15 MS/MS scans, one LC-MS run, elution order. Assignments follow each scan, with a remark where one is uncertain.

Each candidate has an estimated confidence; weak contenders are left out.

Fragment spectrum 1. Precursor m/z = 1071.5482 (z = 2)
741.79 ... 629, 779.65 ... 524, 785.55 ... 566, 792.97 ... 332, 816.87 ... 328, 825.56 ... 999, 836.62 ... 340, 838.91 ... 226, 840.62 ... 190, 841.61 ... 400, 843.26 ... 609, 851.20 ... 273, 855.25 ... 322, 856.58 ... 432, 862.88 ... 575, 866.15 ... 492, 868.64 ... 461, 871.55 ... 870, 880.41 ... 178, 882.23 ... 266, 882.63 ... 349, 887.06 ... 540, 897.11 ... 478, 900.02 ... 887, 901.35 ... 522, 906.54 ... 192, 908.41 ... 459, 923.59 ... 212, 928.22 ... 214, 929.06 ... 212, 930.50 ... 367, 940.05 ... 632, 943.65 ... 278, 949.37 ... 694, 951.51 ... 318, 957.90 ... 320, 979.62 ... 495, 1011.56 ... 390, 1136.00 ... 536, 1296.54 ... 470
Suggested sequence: not identified

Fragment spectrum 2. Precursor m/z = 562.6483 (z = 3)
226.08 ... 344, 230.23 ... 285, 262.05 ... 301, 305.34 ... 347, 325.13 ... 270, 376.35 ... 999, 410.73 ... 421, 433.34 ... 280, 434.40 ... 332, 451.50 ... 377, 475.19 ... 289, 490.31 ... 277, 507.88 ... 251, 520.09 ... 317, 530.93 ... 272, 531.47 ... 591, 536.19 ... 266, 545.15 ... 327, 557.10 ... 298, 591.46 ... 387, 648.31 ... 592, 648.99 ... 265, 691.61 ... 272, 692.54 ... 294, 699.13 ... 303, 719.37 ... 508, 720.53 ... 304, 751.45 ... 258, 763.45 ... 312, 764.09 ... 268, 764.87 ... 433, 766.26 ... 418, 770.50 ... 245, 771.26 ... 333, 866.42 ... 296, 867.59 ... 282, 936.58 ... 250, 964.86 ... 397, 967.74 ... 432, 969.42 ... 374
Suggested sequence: (tmtpro)-ELTAFDNLFRR [0.40]; something unlisted [0.60]
Peak annotations:
226.08 ... 344 ?, 230.23 ... 285 ?, 262.05 ... 301 ?, 305.34 ... 347 ?, 325.13 ... 270 ?, 376.35 ... 999 ?, 410.73 ... 421 y6²⁺, 433.34 ... 280 ?, 434.40 ... 332 ?, 451.50 ... 377 ?, 475.19 ... 289 ?, 490.31 ... 277 ?, 507.88 ... 251 ?, 520.09 ... 317 y8²⁺, 530.93 ... 272 ?, 531.47 ... 591 ?, 536.19 ... 266 ?, 545.15 ... 327 ?, 557.10 ... 298 precursor-H2O³⁺, 591.46 ... 387 y4, 648.31 ... 592 b3, 648.99 ... 265 ?, 691.61 ... 272 ?, 692.54 ... 294 ?, 699.13 ... 303 ?, 719.37 ... 508 b4, 720.53 ... 304 b4 isotope, 751.45 ... 258 ?, 763.45 ... 312 ?, 764.09 ... 268 ?, 764.87 ... 433 ?, 766.26 ... 418 ?, 770.50 ... 245 ?, 771.26 ... 333 ?, 866.42 ... 296 b5, 867.59 ... 282 ?, 936.58 ... 250 ?, 964.86 ... 397 ?, 967.74 ... 432 y7, 969.42 ... 374 ?

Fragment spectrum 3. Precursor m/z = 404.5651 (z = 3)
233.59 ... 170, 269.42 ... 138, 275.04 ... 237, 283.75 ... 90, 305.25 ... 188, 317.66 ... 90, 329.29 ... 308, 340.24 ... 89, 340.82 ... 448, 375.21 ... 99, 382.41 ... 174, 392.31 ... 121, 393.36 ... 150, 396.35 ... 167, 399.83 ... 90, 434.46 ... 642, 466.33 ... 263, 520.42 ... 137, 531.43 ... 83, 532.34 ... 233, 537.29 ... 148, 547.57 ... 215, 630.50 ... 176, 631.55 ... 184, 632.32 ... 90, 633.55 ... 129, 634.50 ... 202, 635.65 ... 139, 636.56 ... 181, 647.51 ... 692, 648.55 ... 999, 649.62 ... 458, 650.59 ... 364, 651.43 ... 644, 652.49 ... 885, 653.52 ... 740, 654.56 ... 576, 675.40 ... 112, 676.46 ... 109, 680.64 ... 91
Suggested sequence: (tmtpro)-EIQAHGPR [0.50]; something unlisted [0.50]
Peak annotations:
233.59 ... 170 y4²⁺, 269.42 ... 138 y5²⁺, 275.04 ... 237 ?, 283.75 ... 90 ?, 305.25 ... 188 ?, 317.66 ... 90 ?, 329.29 ... 308 y3, 340.24 ... 89 ?, 340.82 ... 448 ?, 375.21 ... 99 ?, 382.41 ... 174 ?, 392.31 ... 121 ?, 393.36 ... 150 ?, 396.35 ... 167 ?, 399.83 ... 90 ?, 434.46 ... 642 b1, 466.33 ... 263 y4, 520.42 ... 137 ?, 531.43 ... 83 ?, 532.34 ... 233 ?, 537.29 ... 148 y5, 547.57 ... 215 b2, 630.50 ... 176 ?, 631.55 ... 184 ?, 632.32 ... 90 ?, 633.55 ... 129 ?, 634.50 ... 202 ?, 635.65 ... 139 ?, 636.56 ... 181 ?, 647.51 ... 692 a3, 648.55 ... 999 ?, 649.62 ... 458 ?, 650.59 ... 364 ?, 651.43 ... 644 ?, 652.49 ... 885 ?, 653.52 ... 740 ?, 654.56 ... 576 ?, 675.40 ... 112 b3, 676.46 ... 109 ?, 680.64 ... 91 ?

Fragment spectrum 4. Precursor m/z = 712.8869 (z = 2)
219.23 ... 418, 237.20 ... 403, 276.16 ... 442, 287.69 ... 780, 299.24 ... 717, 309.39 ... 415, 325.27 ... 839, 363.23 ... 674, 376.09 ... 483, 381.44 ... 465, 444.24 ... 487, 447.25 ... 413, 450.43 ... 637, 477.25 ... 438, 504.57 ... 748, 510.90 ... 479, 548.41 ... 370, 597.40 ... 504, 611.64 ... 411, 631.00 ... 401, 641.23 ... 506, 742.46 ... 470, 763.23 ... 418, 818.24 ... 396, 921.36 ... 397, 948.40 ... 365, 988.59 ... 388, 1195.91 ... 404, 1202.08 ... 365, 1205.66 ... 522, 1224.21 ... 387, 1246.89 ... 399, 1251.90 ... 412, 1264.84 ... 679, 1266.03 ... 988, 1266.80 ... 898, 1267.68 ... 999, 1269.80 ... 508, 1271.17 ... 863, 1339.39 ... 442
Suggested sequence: (tmtpro)-AQITETNTSR [0.35]; something unlisted [0.65]
Peak annotations:
219.23 ... 418 ?, 237.20 ... 403 ?, 276.16 ... 442 ?, 287.69 ... 780 ?, 299.24 ... 717 ?, 309.39 ... 415 ?, 325.27 ... 839 ?, 363.23 ... 674 y3, 376.09 ... 483 b1, 381.44 ... 465 ?, 444.24 ... 487 ?, 447.25 ... 413 ?, 450.43 ... 637 ?, 477.25 ... 438 y4, 504.57 ... 748 b2, 510.90 ... 479 ?, 548.41 ... 370 ?, 597.40 ... 504 ?, 611.64 ... 411 ?, 631.00 ... 401 ?, 641.23 ... 506 ?, 742.46 ... 470 ?, 763.23 ... 418 ?, 818.24 ... 396 ?, 921.36 ... 397 y8, 948.40 ... 365 b6, 988.59 ... 388 ?, 1195.91 ... 404 ?, 1202.08 ... 365 ?, 1205.66 ... 522 ?, 1224.21 ... 387 ?, 1246.89 ... 399 ?, 1251.90 ... 412 ?, 1264.84 ... 679 ?, 1266.03 ... 988 ?, 1266.80 ... 898 ?, 1267.68 ... 999 ?, 1269.80 ... 508 ?, 1271.17 ... 863 ?, 1339.39 ... 442 ?

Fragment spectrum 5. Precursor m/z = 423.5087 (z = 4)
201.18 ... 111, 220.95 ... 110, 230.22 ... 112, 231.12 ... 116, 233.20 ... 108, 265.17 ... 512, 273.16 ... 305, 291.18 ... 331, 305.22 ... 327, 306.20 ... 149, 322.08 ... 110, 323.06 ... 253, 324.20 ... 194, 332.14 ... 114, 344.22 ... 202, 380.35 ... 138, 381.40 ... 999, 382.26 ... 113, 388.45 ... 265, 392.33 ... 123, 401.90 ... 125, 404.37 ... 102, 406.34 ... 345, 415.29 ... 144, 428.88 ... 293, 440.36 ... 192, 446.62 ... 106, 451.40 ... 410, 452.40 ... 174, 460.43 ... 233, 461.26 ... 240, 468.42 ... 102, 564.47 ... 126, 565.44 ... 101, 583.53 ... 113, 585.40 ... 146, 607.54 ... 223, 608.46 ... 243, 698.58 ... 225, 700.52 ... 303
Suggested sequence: unknown

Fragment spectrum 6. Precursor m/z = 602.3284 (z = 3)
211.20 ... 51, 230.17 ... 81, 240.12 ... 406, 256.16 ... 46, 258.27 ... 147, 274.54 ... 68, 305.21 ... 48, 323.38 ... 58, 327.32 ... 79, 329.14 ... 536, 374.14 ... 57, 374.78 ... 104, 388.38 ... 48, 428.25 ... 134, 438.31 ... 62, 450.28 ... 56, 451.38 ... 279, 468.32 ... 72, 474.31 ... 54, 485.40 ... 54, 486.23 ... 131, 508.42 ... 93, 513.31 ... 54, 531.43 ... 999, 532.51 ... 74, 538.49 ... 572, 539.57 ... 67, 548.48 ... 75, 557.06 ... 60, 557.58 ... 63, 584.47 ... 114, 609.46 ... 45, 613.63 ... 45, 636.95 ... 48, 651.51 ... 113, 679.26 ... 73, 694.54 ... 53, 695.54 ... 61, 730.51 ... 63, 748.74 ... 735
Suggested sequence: (ac)-SQAVQTNGTQPLSK(tmtpro) [0.90]
Peak annotations:
211.20 ... 51 ?, 230.17 ... 81 a2, 240.12 ... 406 b2-H2O, 256.16 ... 46 ?, 258.27 ... 147 b2, 274.54 ... 68 ?, 305.21 ... 48 ?, 323.38 ... 58 ?, 327.32 ... 79 ?, 329.14 ... 536 b3, 374.14 ... 57 ?, 374.78 ... 104 y4²⁺, 388.38 ... 48 ?, 428.25 ... 134 b4, 438.31 ... 62 ?, 450.28 ... 56 ?, 451.38 ... 279 y1, 468.32 ... 72 ?, 474.31 ... 54 ?, 485.40 ... 54 ?, 486.23 ... 131 ?, 508.42 ... 93 ?, 513.31 ... 54 ?, 531.43 ... 999 ?, 532.51 ... 74 ?, 538.49 ... 572 y2, 539.57 ... 67 y2 isotope, 548.48 ... 75 ?, 557.06 ... 60 ?, 557.58 ... 63 ?, 584.47 ... 114 ?, 609.46 ... 45 ?, 613.63 ... 45 ?, 636.95 ... 48 ?, 651.51 ... 113 y3, 679.26 ... 73 ?, 694.54 ... 53 ?, 695.54 ... 61 ?, 730.51 ... 63 ?, 748.74 ... 735 y4

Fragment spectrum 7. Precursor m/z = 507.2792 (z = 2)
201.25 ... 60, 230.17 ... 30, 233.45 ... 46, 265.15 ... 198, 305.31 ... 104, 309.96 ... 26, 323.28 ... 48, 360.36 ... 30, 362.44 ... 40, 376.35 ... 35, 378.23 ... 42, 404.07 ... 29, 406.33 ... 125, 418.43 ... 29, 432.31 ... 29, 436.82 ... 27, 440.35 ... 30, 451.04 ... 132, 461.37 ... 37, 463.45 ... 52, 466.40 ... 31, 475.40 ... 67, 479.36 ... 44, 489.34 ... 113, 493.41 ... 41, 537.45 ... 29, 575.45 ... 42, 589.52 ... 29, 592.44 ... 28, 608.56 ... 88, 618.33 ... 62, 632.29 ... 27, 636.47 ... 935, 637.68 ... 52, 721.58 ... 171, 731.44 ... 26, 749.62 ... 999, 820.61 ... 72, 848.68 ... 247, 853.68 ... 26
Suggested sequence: none found

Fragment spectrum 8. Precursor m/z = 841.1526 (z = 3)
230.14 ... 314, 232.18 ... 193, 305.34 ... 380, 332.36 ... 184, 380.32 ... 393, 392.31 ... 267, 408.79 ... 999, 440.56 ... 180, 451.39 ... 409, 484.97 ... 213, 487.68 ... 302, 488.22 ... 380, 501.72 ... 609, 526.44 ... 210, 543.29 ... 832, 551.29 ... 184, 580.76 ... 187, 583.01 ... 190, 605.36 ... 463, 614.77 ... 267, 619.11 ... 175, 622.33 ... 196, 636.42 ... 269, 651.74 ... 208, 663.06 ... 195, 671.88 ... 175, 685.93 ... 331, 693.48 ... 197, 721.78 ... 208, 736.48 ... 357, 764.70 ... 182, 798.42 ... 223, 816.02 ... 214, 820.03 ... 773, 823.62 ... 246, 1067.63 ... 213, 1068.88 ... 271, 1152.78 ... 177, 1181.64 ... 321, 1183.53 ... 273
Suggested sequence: not identified

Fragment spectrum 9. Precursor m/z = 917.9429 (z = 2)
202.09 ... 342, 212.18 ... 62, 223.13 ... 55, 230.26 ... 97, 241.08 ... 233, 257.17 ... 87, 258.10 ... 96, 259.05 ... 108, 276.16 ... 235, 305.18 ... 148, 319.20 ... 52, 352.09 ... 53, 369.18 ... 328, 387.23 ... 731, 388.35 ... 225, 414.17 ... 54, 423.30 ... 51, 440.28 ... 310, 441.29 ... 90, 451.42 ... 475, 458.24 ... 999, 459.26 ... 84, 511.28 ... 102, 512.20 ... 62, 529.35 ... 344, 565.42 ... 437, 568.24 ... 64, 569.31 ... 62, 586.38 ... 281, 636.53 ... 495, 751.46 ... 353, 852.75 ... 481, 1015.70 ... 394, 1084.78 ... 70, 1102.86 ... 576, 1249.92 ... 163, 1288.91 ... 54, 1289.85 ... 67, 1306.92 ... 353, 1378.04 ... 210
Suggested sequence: (ac)-MAANVGSM(ox)SQYWK(tmtpro) [0.35]; something unlisted [0.65]
Peak annotations:
202.09 ... 342 ?, 212.18 ... 62 ?, 223.13 ... 55 ?, 230.26 ... 97 ?, 241.08 ... 233 ?, 257.17 ... 87 ?, 258.10 ... 96 ?, 259.05 ... 108 ?, 276.16 ... 235 ?, 305.18 ... 148 ?, 319.20 ... 52 ?, 352.09 ... 53 ?, 369.18 ... 328 ?, 387.23 ... 731 ?, 388.35 ... 225 ?, 414.17 ... 54 ?, 423.30 ... 51 ?, 440.28 ... 310 ?, 441.29 ... 90 ?, 451.42 ... 475 y1, 458.24 ... 999 ?, 459.26 ... 84 ?, 511.28 ... 102 b5-H2O, 512.20 ... 62 ?, 529.35 ... 344 b5, 565.42 ... 437 ?, 568.24 ... 64 b6-H2O, 569.31 ... 62 ?, 586.38 ... 281 b6, 636.53 ... 495 ?, 751.46 ... 353 ?, 852.75 ... 481 ?, 1015.70 ... 394 y5, 1084.78 ... 70 ?, 1102.86 ... 576 ?, 1249.92 ... 163 y7, 1288.91 ... 54 y8-H2O, 1289.85 ... 67 y8-NH3, 1306.92 ... 353 y8, 1378.04 ... 210 ?

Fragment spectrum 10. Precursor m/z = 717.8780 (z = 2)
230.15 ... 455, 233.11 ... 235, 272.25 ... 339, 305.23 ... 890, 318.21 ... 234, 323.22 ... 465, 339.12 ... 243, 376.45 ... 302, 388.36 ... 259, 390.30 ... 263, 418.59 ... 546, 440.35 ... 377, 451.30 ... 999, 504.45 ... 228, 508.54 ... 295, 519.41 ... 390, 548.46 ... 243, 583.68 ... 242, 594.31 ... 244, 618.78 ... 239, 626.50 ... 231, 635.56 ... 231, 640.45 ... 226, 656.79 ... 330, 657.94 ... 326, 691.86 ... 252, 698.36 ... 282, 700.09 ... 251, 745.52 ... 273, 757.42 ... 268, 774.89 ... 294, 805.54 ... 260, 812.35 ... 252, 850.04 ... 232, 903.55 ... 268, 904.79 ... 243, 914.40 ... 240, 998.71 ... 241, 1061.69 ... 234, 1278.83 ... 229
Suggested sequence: no peptide assigned

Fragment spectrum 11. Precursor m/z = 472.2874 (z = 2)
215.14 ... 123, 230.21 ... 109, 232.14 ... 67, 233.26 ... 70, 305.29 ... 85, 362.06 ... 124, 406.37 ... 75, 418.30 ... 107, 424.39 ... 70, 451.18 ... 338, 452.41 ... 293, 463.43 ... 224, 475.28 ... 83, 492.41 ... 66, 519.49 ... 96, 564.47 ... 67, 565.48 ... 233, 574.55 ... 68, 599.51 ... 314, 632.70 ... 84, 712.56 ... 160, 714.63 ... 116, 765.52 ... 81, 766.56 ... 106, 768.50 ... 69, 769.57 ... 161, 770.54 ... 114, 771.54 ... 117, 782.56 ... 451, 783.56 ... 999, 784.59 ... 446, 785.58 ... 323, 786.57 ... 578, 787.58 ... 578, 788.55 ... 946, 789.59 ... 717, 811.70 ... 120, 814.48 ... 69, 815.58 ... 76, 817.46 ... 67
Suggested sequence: unassigned

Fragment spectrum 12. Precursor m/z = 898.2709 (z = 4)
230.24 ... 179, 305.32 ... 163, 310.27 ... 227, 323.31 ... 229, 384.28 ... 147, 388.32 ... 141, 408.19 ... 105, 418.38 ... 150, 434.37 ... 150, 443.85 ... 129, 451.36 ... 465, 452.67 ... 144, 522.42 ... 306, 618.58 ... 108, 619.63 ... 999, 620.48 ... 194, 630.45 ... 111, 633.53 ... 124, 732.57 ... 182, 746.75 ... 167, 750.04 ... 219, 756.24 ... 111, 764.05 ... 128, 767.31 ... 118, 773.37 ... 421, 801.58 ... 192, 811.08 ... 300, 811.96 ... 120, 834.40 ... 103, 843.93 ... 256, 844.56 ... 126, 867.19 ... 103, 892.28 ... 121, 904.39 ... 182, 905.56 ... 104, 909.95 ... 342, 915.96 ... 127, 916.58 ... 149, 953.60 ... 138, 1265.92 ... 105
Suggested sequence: none found

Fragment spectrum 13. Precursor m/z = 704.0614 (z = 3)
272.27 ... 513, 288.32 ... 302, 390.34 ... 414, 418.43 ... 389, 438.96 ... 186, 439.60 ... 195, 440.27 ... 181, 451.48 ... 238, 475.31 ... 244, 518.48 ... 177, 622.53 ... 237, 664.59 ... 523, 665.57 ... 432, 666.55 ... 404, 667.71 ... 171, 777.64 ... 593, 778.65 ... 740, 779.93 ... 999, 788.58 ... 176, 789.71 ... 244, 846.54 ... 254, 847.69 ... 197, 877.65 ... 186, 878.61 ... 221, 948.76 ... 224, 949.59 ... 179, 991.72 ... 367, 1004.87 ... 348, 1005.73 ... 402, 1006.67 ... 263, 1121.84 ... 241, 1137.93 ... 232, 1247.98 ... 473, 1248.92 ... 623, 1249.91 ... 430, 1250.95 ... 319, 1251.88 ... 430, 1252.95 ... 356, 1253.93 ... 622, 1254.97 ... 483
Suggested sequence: no reliable match

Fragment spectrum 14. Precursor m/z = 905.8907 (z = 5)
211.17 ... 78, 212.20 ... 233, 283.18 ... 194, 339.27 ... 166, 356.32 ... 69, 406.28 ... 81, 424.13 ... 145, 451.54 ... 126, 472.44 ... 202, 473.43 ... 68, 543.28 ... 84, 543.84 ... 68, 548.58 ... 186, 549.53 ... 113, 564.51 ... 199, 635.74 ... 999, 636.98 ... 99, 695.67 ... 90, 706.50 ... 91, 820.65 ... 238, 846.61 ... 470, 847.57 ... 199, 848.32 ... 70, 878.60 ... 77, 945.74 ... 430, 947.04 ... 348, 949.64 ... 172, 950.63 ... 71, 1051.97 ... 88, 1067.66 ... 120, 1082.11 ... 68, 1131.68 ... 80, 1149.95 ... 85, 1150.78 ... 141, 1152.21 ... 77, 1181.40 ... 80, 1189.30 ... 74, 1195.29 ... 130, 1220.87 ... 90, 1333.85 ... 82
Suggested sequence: unknown

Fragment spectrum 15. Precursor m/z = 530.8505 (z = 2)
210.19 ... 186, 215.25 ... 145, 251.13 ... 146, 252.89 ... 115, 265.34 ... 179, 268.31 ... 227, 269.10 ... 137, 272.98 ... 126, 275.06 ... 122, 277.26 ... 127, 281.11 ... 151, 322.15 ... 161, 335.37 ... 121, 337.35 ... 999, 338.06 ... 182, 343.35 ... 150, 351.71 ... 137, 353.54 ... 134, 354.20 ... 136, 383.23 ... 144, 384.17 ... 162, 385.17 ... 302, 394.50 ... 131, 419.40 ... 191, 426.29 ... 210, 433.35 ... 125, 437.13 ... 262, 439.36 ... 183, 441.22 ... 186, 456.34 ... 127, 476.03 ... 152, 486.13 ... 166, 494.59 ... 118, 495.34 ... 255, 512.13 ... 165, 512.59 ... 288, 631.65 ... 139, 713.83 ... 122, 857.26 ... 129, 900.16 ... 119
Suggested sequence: no peptide assigned

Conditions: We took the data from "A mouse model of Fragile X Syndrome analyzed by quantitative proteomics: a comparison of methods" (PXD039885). Species of origin: Mus musculus. Experimental condition: material: cerebellum; tmt mix: wild type and Fmr1 knockout. The enzyme used for digestion was trypsin. Acquisition: HCD on Orbitrap Eclipse. Expect fragment mass errors of up to 0.5 m/z.